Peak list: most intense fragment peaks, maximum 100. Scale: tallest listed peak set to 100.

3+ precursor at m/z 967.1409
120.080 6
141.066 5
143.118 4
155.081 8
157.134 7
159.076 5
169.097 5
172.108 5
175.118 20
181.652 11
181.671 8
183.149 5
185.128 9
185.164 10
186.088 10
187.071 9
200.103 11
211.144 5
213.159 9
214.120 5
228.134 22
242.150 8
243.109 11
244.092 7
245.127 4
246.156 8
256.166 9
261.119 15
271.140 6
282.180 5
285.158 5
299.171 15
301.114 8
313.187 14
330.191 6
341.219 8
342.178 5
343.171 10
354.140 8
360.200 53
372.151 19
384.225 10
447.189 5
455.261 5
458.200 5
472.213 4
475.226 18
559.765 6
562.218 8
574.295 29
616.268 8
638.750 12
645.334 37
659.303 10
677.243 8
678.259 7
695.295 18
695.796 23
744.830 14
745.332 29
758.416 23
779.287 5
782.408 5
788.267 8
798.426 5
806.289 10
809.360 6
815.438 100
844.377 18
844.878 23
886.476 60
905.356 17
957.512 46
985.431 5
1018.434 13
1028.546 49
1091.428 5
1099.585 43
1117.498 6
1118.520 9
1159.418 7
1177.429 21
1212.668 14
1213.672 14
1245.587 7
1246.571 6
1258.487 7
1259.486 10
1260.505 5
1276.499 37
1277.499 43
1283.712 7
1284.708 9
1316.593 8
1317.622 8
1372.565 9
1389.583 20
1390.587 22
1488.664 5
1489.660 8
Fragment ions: y1 175.118; y2 246.156; y3 360.200; y4 475.226; y5 574.295; y6 645.334; y7 758.416; y8 815.438; y9 886.476; y10 957.512; y11 1028.546; y12 1099.585; y13 1212.668; y14 1283.712; b2 187.071; b3 244.092; b4 372.151; b6 616.268; b11 1177.429; b12 1276.499; b13 1389.583; y3-NH3 343.171; y4-NH3 458.200; b4-H2O 354.140; b11-H2O 1159.418; b12-H2O 1258.487; b13-NH3 1372.565; a2 159.076; internal-AL-CO 157.134; internal-QA-CO 172.108; internal-AL 185.128; internal-VL-CO 185.164; internal-GQ 186.088; internal-QA 200.103; internal-VL 213.159; internal-AAA 214.120; internal-VQ 228.134; internal-AGI 242.150; internal-PF 245.127; internal-ALA 256.166; internal-AAAG 271.140; internal-AAAA 285.158; internal-VQA 299.171; internal-DGQ 301.114; internal-QAL 313.187; internal-LVQ 341.219; internal-QALA 384.225; internal-PFSD 447.189; internal-PFSDD 562.218; internal-PFSDDD 677.243; Imm-F 120.080; y13 isotope 1213.672; b12-H2O isotope 1259.486; b12 isotope 1277.499; y14 isotope 1284.708; b13 isotope 1390.587
First choice: ADGQPFSDDDEVLVQALAAAAGIAVDNAR (confidence 99%)
Mods: none | Calculated monoisotopic mass: 2898.3995 Da | Matched intensity: 71% | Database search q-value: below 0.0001 | Measured neutral mass: 2898.401 Da | Order not fixed by the main ion series: A1-D2, P5-F6, S7-E11, V14-Q15

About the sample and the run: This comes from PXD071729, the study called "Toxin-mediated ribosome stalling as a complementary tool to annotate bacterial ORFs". This sample is of Mycobacterium tuberculosis H37Rv origin. The digestion used trypsin. The mass spectrometer used for acquisition was Orbitrap Eclipse.